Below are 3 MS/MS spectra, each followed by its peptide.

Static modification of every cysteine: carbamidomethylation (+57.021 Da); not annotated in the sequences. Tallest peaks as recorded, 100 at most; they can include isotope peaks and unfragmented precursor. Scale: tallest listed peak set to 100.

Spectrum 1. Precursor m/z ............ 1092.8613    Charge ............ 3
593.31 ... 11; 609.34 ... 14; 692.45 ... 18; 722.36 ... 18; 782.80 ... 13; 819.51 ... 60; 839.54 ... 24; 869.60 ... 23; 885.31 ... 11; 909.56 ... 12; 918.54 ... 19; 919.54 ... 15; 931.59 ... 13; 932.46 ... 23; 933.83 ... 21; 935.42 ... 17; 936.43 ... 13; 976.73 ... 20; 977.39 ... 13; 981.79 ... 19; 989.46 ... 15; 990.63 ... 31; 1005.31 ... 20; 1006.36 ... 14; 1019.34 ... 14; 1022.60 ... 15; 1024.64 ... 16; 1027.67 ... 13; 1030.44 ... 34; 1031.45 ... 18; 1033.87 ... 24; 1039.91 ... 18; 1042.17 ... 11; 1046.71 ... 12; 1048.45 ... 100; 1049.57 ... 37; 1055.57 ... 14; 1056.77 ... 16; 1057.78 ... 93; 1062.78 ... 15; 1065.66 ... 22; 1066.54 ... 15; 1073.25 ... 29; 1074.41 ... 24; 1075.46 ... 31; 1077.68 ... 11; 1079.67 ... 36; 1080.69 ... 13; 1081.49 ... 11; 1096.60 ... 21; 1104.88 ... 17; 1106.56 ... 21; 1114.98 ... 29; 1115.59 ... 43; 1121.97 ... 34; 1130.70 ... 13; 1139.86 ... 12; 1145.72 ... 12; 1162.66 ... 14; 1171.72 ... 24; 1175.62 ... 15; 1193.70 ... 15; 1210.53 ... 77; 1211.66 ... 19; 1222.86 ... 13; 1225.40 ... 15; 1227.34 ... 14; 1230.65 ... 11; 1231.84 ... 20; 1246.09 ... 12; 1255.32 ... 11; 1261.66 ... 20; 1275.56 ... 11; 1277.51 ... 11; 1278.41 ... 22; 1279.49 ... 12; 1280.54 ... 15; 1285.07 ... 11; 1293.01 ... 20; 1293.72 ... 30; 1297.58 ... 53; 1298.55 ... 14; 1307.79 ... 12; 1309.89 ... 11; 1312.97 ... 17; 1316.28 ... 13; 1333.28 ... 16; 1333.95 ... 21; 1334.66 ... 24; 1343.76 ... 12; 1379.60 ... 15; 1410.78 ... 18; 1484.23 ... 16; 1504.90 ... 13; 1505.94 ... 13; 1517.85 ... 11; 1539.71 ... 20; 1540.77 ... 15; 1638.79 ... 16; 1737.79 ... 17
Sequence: SDGSFVVNELPSGSYVVEISNPNYIFESAR
Confidence: 0.99
Modifications: none; Bond coverage: 11 of 29; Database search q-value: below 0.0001
Ions assigned:
mz,ion
609.34,y5
722.36,y6
885.31,y7
1096.60,y9
1210.53,y10
1297.58,y11
1410.78,y12
1114.98,y20++
1171.72,y21++
1293.01,y23++
593.31,b6
935.42,b9
1048.45,b10
933.83,b18++
990.63,b19++
1033.87,b20++
1278.41,b24++
1334.66,b25++
1030.44,b10-H2O
869.60,y15++ or b17++
1539.71,y13 or b15
1638.79,y14 or b16
1737.79,b17 or y15
936.43,b9 13C
1031.45,b10-H2O 13C
1049.57,b10 13C
1211.66,y10 13C
1298.55,y11 13C

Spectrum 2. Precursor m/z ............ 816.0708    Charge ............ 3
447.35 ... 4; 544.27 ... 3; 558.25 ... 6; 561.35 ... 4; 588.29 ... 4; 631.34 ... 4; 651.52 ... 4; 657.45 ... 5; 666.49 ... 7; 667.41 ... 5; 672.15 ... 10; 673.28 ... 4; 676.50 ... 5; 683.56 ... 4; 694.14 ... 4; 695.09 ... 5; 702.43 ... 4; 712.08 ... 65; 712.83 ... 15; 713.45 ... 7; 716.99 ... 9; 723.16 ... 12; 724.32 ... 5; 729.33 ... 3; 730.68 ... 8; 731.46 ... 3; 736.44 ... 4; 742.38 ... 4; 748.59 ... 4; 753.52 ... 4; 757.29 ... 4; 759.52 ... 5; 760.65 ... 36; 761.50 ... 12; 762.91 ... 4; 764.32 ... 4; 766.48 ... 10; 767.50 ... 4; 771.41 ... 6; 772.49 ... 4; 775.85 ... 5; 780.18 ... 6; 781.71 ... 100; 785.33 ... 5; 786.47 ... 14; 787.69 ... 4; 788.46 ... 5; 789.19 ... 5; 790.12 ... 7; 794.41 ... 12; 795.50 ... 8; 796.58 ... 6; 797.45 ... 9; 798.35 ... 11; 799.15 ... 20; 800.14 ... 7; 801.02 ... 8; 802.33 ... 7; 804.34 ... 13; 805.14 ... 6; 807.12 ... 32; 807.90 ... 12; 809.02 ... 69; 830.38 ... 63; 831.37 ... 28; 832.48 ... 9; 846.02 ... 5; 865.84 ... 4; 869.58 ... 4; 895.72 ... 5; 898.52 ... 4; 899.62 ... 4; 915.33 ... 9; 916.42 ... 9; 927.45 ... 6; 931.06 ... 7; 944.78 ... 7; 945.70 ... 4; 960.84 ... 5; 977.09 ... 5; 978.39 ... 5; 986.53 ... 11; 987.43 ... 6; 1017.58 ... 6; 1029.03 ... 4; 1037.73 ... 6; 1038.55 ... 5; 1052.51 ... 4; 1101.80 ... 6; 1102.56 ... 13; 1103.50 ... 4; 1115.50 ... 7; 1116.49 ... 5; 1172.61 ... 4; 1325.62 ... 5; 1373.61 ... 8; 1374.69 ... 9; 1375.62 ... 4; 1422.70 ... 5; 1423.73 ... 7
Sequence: TGKDGEEIPPPPIEAEEVNAEPK
Confidence: 0.99
Modifications: none; Bond coverage: 9 of 22; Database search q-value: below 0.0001
Ions assigned:
mz,ion
786.47,y7
915.33,y8
986.53,y9
1115.50,y10
1325.62,y12
1422.70,y13
712.08,y13++
760.65,y14++
809.02,y15++
588.29,b6
830.38,b8
927.45,b9
730.68,b14++
766.48,b15++
831.37,b8 13C
987.43,y9 13C
1116.49,y10 13C

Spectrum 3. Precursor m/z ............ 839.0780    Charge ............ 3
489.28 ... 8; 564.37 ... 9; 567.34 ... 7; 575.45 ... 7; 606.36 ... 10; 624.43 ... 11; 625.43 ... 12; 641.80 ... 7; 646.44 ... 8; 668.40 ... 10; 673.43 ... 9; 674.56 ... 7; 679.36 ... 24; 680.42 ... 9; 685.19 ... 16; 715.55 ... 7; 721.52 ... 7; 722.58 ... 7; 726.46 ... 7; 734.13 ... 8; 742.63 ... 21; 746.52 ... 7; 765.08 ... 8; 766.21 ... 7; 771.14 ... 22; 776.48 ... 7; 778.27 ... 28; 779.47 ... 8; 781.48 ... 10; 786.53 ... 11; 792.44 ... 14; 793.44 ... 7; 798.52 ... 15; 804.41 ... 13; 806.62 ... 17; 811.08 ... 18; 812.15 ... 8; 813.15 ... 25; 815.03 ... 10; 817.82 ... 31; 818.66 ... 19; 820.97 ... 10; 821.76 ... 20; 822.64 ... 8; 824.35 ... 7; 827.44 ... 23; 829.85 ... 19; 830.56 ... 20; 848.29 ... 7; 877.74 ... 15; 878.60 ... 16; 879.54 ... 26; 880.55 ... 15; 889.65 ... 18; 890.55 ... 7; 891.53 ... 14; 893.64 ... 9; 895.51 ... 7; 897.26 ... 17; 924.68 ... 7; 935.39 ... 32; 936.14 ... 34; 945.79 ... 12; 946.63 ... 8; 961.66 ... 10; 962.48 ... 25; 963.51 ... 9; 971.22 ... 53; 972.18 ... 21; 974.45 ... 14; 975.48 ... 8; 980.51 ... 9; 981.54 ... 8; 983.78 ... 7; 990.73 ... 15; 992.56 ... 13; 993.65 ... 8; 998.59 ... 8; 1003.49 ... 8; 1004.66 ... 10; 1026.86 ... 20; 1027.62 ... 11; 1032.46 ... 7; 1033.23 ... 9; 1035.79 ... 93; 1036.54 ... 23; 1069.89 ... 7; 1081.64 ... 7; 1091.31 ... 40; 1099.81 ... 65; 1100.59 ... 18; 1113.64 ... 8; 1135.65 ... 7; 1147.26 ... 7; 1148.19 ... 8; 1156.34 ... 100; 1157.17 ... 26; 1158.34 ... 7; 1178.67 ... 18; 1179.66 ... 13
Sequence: GM(ox)LQEADSLADLHNLVADNLMTK
Confidence: 0.99
Modifications: oxidation on M2; Bond coverage: 12 of 22; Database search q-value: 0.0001
Ions assigned:
mz,ion
606.36,y5
721.52,y6
792.44,y7
891.53,y8
1004.66,y9
742.63,y13++
935.39,y17++
971.22,y18++
1035.79,y19++
1099.81,y20++
1156.34,y21++
848.29,b8
1032.46,b10
813.15,b15++
793.44,y7 13C

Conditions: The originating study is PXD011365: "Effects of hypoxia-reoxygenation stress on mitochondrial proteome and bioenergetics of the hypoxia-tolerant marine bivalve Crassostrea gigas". Derived from Magallana gigas. Gill mitochondria isolated; total proteins separated by 1D PAGE and in-gel trypsin digested (LTQ Orbitrap Classic), or phosphoproteins enriched with Pro-Q Diamond, short 1D PAGE cleanup, in-gel digestion, StageTips; C18 nanoLC, data-dependent CID MS/MS on LTQ Orbitrap Velos. The protease here was trypsin. MS2 resolution: low (0.5 m/z tolerance).